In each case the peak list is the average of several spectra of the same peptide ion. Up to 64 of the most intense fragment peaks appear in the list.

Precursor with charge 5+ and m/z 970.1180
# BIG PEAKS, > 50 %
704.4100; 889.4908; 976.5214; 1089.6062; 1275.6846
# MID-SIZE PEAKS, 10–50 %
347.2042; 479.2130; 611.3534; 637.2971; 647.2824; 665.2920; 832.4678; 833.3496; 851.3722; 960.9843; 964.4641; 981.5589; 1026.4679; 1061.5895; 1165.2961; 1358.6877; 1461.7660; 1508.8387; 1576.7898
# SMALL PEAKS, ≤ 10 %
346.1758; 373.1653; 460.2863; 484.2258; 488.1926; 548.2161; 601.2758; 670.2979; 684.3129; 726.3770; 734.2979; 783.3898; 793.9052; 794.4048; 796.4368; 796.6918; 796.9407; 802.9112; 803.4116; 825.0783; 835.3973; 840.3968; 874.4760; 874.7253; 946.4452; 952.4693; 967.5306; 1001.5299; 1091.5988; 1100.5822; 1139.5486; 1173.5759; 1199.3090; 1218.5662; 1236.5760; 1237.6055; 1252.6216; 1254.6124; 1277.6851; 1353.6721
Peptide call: GHAAFAEGVGEILTPVDPPEKWYLVAHPGVSIPTPVIFKDPELPR (fairly high, 90%)
Formula: C228H345N55O62
Monoisotopic mass: 4845.5534 Da
Share of listed intensity explained: 15%
Backbone bonds with an ion: 13 of 44
Species: Escherichia coli
Matched peaks:
484.2258 b5
611.3534 y5
684.3129 b7
726.3770 y6
840.3968 b9
981.5589 y18^2+
1001.5299 y8
1026.4679 b11
1061.5895 y28^3+
1139.5486 b12
1165.2961 y31^3+
1252.6216 b13
1353.6721 b14
1508.8387 y13

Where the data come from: The sample was sourced from Escherichia coli. The method of fragmentation was HCD.